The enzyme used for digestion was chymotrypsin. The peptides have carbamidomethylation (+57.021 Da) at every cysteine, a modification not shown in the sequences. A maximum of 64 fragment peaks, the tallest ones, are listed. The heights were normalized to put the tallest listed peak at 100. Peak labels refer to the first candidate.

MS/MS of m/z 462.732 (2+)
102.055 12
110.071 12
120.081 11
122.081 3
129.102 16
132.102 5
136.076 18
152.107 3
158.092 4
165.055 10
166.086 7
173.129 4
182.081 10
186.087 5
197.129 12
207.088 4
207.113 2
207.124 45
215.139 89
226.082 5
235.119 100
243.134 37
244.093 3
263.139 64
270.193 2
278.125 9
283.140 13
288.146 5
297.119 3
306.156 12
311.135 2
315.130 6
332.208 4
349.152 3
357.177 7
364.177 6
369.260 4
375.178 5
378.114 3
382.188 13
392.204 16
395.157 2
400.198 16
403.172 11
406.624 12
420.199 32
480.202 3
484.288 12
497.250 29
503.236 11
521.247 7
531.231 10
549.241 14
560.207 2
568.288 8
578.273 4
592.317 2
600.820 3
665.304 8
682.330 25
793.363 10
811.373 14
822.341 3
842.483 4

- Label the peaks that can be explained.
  {"166.086": "y1", "263.139": "y2", "400.198": "y3", "497.250": "y4", "568.288": "y5", "682.330": "y6", "811.373": "y7", "243.134": "b2", "357.177": "b3", "382.188": "y3-18", "665.304": "y6-17", "793.363": "y7-18", "215.139": "a2", "158.092": "int(NA-28)", "186.087": "int(NA)", "207.124": "int(PH-28)", "226.082": "int(EN-18)", "235.119": "int(PH)", "244.093": "int(EN)", "283.140": "int(NAP)", "297.119": "int(ENA-18)", "306.156": "int(APH)", "315.130": "int(ENA)", "420.199": "int(NAPH)", "102.055": "immonium E", "110.071": "immonium H", "120.081": "immonium F"}

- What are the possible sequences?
  LENAPHPF (confidence 0.99)

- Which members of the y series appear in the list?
  y1, y2, y3, y4, y5, y6 and y7.

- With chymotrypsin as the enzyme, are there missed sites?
  Cleavage was missed after L1, for a total of 1.

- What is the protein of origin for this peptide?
  Putative endoplasmic reticulum metallopeptidase 1-A (B0495.7, Q09216), residues 272 to 279.

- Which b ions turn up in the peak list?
  b2 and b3.